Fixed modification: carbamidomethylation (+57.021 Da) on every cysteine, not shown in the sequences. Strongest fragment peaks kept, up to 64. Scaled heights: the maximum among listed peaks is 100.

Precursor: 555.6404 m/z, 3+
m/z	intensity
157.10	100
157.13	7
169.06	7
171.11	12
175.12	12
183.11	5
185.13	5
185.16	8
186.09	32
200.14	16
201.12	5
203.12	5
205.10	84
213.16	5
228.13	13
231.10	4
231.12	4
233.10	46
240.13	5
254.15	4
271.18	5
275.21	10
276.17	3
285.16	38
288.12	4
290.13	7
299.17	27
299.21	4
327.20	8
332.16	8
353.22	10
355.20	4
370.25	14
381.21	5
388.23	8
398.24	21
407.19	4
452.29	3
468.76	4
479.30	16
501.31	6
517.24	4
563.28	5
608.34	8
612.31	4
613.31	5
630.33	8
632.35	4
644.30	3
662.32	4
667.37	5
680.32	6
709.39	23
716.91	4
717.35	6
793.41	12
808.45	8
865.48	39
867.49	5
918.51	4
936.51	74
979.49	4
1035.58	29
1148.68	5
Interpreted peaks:
mz,ion
275.21,y2+ +KK
479.30,y4+ +GF
608.34,y5+ +E
709.39,y6+ +T
355.20,y6++
808.45,y7+ +V
865.48,y8+ +G
936.51,y9+ +A
468.76,y9++
1035.58,y10+ +V
667.37,y13++ +ANL
716.91,y14++ +V
233.10,b2+ +TM
332.16,b3+ +V
517.24,b5+ +AN
630.33,b6+ +L
918.51,y9-H2O+
612.31,b6-H2O+
613.31,b6-NH3+
205.10,a2+
157.10,int GV
171.11,int VA
183.11,int VT-H2O
185.16,int LV-CO
186.09,int AN
200.14,int NL-CO
201.12,int VT
203.12,int MV-CO
213.16,int LV
228.13,int NL
231.10,int TE
231.12,int MV
276.17,int FK
285.16,int VAN
288.12,int TEG
299.17,int ANL
327.20,int NLV
398.24,int VANL
Sequences that fit: {"TMVANLVAGVTEGFKK": "99%"}
Modifications: none
Chemical formula: C74H125N19O22S
Theoretical neutral mass: 1663.8967 Da
Share of listed intensity explained: 81%
Cleavages seen: 11 of 15
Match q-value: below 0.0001
Protein's organism: Ruegeria pomeroyi
Precursor neutral mass: 1663.899 Da
Residues the ladder does not order: T1-M2, A4-N5, G13-F14

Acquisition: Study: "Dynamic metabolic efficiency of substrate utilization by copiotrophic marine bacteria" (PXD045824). The study covers Alteromonas macleodii and Ruegeria pomeroyi DSS-3. Experimental condition: strain: DSS-3; material: cells; medium: glucose + acetate. Proteolysis was carried out with trypsin. The spectra were recorded on Orbitrap Fusion.